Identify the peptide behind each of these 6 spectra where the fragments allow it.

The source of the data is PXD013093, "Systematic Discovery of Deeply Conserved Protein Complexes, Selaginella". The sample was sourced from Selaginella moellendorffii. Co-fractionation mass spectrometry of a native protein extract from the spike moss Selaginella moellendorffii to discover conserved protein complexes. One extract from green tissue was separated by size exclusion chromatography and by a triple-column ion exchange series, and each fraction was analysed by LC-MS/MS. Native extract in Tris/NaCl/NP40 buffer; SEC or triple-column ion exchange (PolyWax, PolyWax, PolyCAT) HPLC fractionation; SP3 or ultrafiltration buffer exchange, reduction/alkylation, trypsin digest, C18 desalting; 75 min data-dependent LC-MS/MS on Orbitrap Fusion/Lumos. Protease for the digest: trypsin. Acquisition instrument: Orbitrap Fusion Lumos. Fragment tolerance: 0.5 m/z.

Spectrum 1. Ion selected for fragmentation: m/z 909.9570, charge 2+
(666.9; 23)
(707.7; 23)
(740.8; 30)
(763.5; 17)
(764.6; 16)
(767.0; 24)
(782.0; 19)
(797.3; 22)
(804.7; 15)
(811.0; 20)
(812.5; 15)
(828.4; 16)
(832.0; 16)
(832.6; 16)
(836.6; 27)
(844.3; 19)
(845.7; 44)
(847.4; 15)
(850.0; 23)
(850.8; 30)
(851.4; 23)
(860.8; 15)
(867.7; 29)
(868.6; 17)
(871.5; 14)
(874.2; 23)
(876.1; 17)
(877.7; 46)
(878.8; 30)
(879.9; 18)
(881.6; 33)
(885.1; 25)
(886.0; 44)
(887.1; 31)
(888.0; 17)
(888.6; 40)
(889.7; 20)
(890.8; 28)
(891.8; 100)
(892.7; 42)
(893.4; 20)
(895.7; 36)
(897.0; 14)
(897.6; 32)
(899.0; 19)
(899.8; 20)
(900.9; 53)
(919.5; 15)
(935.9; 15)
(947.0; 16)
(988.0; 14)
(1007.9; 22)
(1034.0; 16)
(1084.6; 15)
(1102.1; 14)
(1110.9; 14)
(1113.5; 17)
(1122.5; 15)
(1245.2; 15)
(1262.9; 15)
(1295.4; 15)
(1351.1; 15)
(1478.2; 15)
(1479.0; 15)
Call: unidentified

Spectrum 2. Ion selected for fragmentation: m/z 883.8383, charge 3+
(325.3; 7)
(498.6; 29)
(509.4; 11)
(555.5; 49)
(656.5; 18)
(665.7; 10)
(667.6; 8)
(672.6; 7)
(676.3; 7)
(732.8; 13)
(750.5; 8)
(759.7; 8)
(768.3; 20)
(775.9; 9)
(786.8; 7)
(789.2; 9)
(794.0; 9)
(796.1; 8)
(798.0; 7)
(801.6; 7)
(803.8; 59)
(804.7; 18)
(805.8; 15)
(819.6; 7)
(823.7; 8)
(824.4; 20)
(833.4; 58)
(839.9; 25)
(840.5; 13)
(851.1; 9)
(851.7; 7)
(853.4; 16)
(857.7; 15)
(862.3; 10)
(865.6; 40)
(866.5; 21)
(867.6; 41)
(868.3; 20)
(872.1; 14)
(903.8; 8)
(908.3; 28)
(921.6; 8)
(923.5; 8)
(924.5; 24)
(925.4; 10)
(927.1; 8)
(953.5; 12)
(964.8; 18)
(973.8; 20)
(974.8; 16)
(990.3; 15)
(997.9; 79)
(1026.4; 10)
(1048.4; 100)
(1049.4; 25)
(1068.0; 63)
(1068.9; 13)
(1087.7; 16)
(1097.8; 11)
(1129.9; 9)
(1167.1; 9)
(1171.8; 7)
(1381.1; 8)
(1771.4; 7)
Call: PGVAIGEQVLDLSAIAAAGLFTGPLLR (fairly confident)
PTMs: none; Mass error: +1.1 ppm; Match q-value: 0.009; Organism: Selaginella moellendorffii; Stretches of unproven order: P1-A4, I5-V9, D11-A14, L20-F21, P24-R27
Ions assigned:
m/z 498.6: y4
m/z 555.5: y5
m/z 656.5: y6
m/z 973.8: y9
m/z 325.3: b4
m/z 851.7: b9
m/z 964.8: b10
m/z 676.3: b14(2+)
m/z 732.8: b15(2+)
m/z 768.3: b16(2+)
m/z 867.6: b19(2+)
m/z 997.9: b21(2+)
m/z 1048.4: b22(2+)
m/z 1068.0: b23-H2O(2+)
m/z 823.7: a9
m/z 803.8: y7 or b17(2+)
m/z 1097.8: y11-H2O or y22-H2O(2+)
m/z 974.8: y9 isotope

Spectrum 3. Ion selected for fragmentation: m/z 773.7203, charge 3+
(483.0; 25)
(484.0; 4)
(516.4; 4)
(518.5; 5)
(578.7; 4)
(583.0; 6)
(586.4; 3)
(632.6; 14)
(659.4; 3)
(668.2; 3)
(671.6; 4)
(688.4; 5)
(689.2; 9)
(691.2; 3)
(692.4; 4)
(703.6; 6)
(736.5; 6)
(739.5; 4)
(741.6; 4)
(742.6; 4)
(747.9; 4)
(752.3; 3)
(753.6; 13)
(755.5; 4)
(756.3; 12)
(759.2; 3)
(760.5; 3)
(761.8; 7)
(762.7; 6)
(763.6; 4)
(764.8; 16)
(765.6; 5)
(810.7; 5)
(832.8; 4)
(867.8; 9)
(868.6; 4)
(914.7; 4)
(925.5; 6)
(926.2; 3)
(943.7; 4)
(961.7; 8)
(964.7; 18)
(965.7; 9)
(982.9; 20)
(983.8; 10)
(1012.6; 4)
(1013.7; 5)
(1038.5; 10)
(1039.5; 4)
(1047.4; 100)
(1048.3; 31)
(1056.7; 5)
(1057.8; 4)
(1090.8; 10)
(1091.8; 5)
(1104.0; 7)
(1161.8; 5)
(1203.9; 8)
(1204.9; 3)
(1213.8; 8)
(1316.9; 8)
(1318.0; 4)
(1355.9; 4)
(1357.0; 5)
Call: LLEDDDLELVEAPPVSTGGHGR (confident)
PTMs: none; Mass error: +0.0 ppm; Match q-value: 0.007; Stretches of unproven order: D6-L7, P13-V15, S16-R22
Ions assigned:
m/z 671.6: y7
m/z 964.7: y10
m/z 483.0: y10(2+)
m/z 518.5: y11(2+)
m/z 583.0: y12(2+)
m/z 632.6: y13(2+)
m/z 689.2: y14(2+)
m/z 753.6: y15(2+)
m/z 982.9: y19(2+)
m/z 1047.4: y20(2+)
m/z 586.4: b5
m/z 943.7: b8
m/z 1056.7: b9
m/z 1355.9: b12
m/z 867.8: y17(2+) or y9
m/z 965.7: y10 isotope
m/z 1057.8: b9 isotope

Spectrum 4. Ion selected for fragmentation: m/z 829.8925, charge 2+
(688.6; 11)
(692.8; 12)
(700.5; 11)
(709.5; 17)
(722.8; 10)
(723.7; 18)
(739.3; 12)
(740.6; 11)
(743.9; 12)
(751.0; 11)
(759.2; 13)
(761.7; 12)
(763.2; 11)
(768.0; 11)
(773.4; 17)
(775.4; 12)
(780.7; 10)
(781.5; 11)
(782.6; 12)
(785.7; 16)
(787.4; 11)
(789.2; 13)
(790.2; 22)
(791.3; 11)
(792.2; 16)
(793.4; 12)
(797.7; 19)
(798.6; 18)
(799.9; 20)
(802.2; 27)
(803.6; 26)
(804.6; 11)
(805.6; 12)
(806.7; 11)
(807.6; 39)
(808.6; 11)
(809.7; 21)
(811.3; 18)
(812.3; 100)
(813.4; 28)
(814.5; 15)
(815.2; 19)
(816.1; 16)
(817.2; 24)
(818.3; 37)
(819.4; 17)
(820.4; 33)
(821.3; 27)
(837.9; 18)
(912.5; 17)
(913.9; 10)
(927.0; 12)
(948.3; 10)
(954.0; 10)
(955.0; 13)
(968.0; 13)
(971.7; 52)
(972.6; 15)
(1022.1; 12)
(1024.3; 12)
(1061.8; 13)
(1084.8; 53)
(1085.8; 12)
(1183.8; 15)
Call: unknown

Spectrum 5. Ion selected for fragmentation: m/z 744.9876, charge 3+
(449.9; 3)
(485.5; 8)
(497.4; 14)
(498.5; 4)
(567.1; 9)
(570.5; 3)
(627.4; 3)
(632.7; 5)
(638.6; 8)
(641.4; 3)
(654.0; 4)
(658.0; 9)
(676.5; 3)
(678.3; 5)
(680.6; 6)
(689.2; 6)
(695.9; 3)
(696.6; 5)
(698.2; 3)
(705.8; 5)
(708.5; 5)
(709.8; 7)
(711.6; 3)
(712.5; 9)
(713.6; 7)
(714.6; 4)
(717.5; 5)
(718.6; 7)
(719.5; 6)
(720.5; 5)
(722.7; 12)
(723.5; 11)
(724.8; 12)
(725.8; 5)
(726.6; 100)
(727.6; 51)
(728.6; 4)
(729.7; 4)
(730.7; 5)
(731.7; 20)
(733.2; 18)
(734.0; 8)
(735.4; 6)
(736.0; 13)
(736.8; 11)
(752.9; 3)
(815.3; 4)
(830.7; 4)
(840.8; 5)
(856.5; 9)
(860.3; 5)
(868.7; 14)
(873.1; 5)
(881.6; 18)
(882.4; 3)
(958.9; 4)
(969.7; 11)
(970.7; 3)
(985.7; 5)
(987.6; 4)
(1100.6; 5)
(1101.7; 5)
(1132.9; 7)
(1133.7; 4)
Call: QQQQQQEAYDEDDEPAGPR as its M+1 isotope (leaning)
Ions assigned:
m/z 497.4: y5
m/z 856.5: y8
m/z 1100.6: y10
m/z 641.4: b5
m/z 969.7: b8
m/z 567.1: b9(2+)
m/z 868.7: b14(2+)
m/z 881.6: b7-NH3
m/z 498.5: y5 isotope
m/z 882.4: b7-NH3 isotope
m/z 970.7: b8 isotope

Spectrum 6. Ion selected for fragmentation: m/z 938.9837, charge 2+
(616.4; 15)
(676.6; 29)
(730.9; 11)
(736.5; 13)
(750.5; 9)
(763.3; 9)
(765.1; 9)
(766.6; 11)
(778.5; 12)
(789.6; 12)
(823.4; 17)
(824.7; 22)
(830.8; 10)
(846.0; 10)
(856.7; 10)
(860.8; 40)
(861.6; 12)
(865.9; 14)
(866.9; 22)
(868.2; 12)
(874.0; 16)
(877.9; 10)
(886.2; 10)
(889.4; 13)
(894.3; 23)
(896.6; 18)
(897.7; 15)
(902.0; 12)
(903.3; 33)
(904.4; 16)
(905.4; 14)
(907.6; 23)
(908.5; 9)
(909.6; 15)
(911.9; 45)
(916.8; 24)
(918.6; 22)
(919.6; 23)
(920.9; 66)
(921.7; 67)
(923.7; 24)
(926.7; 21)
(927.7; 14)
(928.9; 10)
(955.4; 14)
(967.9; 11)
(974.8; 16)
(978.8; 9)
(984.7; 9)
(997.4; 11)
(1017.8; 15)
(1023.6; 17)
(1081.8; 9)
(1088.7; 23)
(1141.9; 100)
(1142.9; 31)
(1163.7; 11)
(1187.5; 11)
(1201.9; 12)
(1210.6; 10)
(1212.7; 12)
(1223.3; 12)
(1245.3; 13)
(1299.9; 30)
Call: LYADDSAPALAIN(+0.98)ATIEK (tentative)
Ions assigned:
m/z 676.6: y6
m/z 789.6: y7
m/z 860.8: y8
m/z 1141.9: y11
m/z 1212.7: y12
m/z 1299.9: y13
m/z 736.5: b7
m/z 1017.8: b10
m/z 1088.7: b11
m/z 1201.9: b12
m/z 1142.9: y11 isotope